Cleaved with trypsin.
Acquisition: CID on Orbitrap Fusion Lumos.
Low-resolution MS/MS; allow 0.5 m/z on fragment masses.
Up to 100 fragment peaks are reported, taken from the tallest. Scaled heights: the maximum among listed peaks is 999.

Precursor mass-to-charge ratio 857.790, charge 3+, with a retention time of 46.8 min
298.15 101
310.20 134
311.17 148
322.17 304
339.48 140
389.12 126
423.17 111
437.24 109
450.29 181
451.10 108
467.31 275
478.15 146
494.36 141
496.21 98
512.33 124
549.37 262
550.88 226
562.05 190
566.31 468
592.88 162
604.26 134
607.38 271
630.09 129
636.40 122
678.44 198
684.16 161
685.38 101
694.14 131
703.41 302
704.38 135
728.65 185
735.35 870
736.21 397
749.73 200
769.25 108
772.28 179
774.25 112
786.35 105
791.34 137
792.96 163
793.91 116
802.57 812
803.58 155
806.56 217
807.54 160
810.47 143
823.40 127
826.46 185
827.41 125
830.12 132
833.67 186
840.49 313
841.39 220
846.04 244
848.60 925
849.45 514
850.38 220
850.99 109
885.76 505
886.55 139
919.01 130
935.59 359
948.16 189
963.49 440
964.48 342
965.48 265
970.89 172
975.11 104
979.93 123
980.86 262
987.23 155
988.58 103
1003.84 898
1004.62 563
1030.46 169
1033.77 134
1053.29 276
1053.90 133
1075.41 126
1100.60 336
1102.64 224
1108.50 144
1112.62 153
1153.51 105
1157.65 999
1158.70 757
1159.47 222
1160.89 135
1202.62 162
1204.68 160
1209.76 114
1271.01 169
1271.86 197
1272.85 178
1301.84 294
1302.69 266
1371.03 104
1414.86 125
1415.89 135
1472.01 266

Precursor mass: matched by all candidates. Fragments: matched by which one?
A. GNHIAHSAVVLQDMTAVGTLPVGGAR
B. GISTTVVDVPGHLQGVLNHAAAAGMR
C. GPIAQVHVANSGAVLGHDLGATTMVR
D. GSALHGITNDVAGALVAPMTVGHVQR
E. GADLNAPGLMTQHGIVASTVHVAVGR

Final answer: C, GPIAQVHVANSGAVLGHDLGATTMVR. Matched b and y ions: 6 for A, 5 for B, 29 for C, 8 for D and 1 for E.

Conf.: 0.99
Assigned peaks: 450.29 -> b5-17, 467.31 -> b5, 549.37 -> b6-17, 566.31 -> b6 or b12^2+, 607.38 -> y5, 678.44 -> y6, 703.41 -> b7, 704.38 -> b7 iso1, 735.35 -> y7, 736.21 -> y7 iso1, 749.73 -> y15^2+, 792.96 -> y16^2+, 802.57 -> b8, 803.58 -> b8 iso1, 848.60 -> y8, 849.45 -> y8 iso1, 885.76 -> y18^2+, 919.01 -> b19^2+, 963.49 -> y9, 964.48 -> y9 iso1, 1003.84 -> y20^2+, 1033.77 -> b22^2+, 1053.29 -> y21^2+, 1100.60 -> y10, 1157.65 -> y11, 1158.70 -> y11 iso1, 1202.62 -> b13, 1301.84 -> b14, 1302.69 -> b14 iso1, 1414.86 -> b15, 1415.89 -> b15 iso1, 1472.01 -> b16